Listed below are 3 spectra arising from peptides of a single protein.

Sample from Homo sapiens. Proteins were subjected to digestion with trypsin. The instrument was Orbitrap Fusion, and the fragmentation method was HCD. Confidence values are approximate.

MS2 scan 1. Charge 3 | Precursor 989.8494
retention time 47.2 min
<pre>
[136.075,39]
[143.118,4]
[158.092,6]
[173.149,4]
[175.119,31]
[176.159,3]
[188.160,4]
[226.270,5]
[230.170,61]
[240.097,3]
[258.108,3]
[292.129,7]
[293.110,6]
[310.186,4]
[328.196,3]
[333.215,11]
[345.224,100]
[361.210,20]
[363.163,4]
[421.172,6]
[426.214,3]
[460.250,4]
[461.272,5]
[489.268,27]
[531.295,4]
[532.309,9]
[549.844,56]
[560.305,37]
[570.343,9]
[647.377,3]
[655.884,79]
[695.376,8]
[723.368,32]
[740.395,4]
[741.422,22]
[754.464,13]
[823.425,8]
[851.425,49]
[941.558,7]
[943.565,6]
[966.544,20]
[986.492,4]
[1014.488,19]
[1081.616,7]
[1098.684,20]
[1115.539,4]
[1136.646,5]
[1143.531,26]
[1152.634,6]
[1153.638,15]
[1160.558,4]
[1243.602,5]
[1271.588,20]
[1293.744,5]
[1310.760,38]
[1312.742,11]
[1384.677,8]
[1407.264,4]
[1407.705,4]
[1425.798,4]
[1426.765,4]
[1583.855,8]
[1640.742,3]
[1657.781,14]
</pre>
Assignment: (+229.16)-MQAYQYEQISADPDK(+229.16)PLADGIR (confidence 99%)
Fragment ions:
<pre>
[136.075,39] = Imm-Y
[143.118,4] = unassigned
[158.092,6] = y1-17
[173.149,4] = unassigned
[175.119,31] = y1
[176.159,3] = unassigned
[188.160,4] = unassigned
[226.270,5] = unassigned
[230.170,61] = whole tag
[240.097,3] = internal EQ-18
[258.108,3] = internal EQ
[292.129,7] = internal YQ
[293.110,6] = internal YE
[310.186,4] = unassigned
[328.196,3] = y3-17
[333.215,11] = a1
[345.224,100] = y3
[361.210,20] = b1
[363.163,4] = internal QAY
[421.172,6] = internal QYE
[426.214,3] = unassigned
[460.250,4] = y4
[461.272,5] = a2
[489.268,27] = b2
[531.295,4] = unassigned
[532.309,9] = a3
[549.844,56] = y8(2+)
[560.305,37] = b3
[570.343,9] = internal PDK(+229.16)
[647.377,3] = unassigned
[655.884,79] = y10(2+)
[695.376,8] = a4
[723.368,32] = b4
[740.395,4] = y12-17(2+)
[741.422,22] = y7
[754.464,13] = unassigned
[823.425,8] = a5
[851.425,49] = b5
[941.558,7] = unassigned
[943.565,6] = unassigned
[966.544,20] = unassigned
[986.492,4] = a6
[1014.488,19] = b6
[1081.616,7] = unassigned
[1098.684,20] = y8
[1115.539,4] = a7
[1136.646,5] = unassigned
[1143.531,26] = b7
[1152.634,6] = unassigned
[1153.638,15] = unassigned
[1160.558,4] = unassigned
[1243.602,5] = a8
[1271.588,20] = b8
[1293.744,5] = y10-17
[1310.760,38] = y10
[1312.742,11] = unassigned
[1384.677,8] = b9
[1407.264,4] = unassigned
[1407.705,4] = unassigned
[1425.798,4] = y11
[1426.765,4] = unassigned
[1583.855,8] = y13
[1640.742,3] = b12-17
[1657.781,14] = b12
</pre>

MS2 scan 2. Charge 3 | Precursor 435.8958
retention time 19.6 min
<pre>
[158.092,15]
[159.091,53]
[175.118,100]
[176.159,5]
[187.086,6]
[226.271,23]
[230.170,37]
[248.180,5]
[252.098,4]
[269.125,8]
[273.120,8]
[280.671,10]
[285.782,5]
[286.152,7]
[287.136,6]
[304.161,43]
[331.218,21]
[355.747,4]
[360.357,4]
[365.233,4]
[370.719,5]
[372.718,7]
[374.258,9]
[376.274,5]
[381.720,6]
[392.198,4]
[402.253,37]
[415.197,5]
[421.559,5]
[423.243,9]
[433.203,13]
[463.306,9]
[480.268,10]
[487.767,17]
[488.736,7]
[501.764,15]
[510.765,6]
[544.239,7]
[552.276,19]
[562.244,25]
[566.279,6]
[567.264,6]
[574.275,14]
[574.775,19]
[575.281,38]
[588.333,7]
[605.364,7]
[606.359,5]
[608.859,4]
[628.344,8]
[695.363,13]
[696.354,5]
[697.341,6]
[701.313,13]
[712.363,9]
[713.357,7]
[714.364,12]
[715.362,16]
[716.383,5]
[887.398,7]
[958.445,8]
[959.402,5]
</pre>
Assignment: (+229.16)-TAWREEER (confidence 99%)
Fragment ions:
<pre>
[158.092,15] = y1-17
[159.091,53] = Imm-W
[175.118,100] = y1
[176.159,5] = unassigned
[187.086,6] = unassigned
[226.271,23] = unassigned
[230.170,37] = whole tag
[248.180,5] = unassigned
[252.098,4] = unassigned
[269.125,8] = unassigned
[273.120,8] = unassigned
[280.671,10] = unassigned
[285.782,5] = unassigned
[286.152,7] = y2-18
[287.136,6] = y2-17
[304.161,43] = y2
[331.218,21] = b1
[355.747,4] = unassigned
[360.357,4] = unassigned
[365.233,4] = unassigned
[370.719,5] = unassigned
[372.718,7] = b4(2+)
[374.258,9] = a2
[376.274,5] = unassigned
[381.720,6] = unassigned
[392.198,4] = unassigned
[402.253,37] = b2
[415.197,5] = y3-18
[421.559,5] = unassigned
[423.243,9] = unassigned
[433.203,13] = y3
[463.306,9] = unassigned
[480.268,10] = unassigned
[487.767,17] = unassigned
[488.736,7] = unassigned
[501.764,15] = b6(2+)
[510.765,6] = unassigned
[544.239,7] = y4-18
[552.276,19] = unassigned
[562.244,25] = y4
[566.279,6] = b7(2+)
[567.264,6] = unassigned
[574.275,14] = unassigned
[574.775,19] = unassigned
[575.281,38] = unassigned
[588.333,7] = b3
[605.364,7] = unassigned
[606.359,5] = unassigned
[608.859,4] = unassigned
[628.344,8] = unassigned
[695.363,13] = unassigned
[696.354,5] = unassigned
[697.341,6] = unassigned
[701.313,13] = y5-17
[712.363,9] = unassigned
[713.357,7] = unassigned
[714.364,12] = unassigned
[715.362,16] = unassigned
[716.383,5] = unassigned
[887.398,7] = y6-17
[958.445,8] = unassigned
[959.402,5] = unassigned
</pre>

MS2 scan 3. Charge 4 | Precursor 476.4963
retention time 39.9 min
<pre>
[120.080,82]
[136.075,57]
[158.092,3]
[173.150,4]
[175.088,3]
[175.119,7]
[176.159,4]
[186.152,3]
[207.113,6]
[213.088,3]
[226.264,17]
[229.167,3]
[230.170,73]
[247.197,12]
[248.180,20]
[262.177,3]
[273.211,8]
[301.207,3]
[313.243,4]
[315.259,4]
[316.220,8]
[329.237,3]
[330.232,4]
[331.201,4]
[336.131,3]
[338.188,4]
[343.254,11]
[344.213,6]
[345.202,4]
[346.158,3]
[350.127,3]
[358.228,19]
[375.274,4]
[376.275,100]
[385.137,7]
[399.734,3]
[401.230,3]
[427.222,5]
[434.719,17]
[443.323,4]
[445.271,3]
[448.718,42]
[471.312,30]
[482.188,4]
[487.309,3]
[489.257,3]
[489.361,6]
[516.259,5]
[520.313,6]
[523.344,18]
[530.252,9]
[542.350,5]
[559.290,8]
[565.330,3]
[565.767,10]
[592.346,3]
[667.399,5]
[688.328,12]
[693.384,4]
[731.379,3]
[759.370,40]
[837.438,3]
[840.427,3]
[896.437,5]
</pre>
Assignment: (+229.16)-DVDEAHYAYSFK(+229.16) (confidence 99%)
Fragment ions:
<pre>
[120.080,82] = Imm-F
[136.075,57] = Imm-Y
[158.092,3] = unassigned
[173.150,4] = unassigned
[175.088,3] = unassigned
[175.119,7] = unassigned
[176.159,4] = unassigned
[186.152,3] = unassigned
[207.113,6] = unassigned
[213.088,3] = unassigned
[226.264,17] = unassigned
[229.167,3] = unassigned
[230.170,73] = whole tag
[247.197,12] = unassigned
[248.180,20] = unassigned
[262.177,3] = y2(2+)
[273.211,8] = unassigned
[301.207,3] = unassigned
[313.243,4] = unassigned
[315.259,4] = unassigned
[316.220,8] = unassigned
[329.237,3] = unassigned
[330.232,4] = unassigned
[331.201,4] = unassigned
[336.131,3] = unassigned
[338.188,4] = unassigned
[343.254,11] = unassigned
[344.213,6] = unassigned
[345.202,4] = b1
[346.158,3] = unassigned
[350.127,3] = unassigned
[358.228,19] = unassigned
[375.274,4] = unassigned
[376.275,100] = y1
[385.137,7] = unassigned
[399.734,3] = unassigned
[401.230,3] = unassigned
[427.222,5] = unassigned
[434.719,17] = unassigned
[443.323,4] = unassigned
[445.271,3] = unassigned
[448.718,42] = b6(2+)
[471.312,30] = unassigned
[482.188,4] = unassigned
[487.309,3] = unassigned
[489.257,3] = unassigned
[489.361,6] = unassigned
[516.259,5] = unassigned
[520.313,6] = unassigned
[523.344,18] = y2
[530.252,9] = b7(2+)
[542.350,5] = unassigned
[559.290,8] = b3
[565.330,3] = unassigned
[565.767,10] = b8(2+)
[592.346,3] = unassigned
[667.399,5] = unassigned
[688.328,12] = b4
[693.384,4] = unassigned
[731.379,3] = a5
[759.370,40] = b5
[837.438,3] = unassigned
[840.427,3] = unassigned
[896.437,5] = b6
</pre>

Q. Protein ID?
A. Transcription elongation factor SPT6 (SUPT6H, Q7KZ85).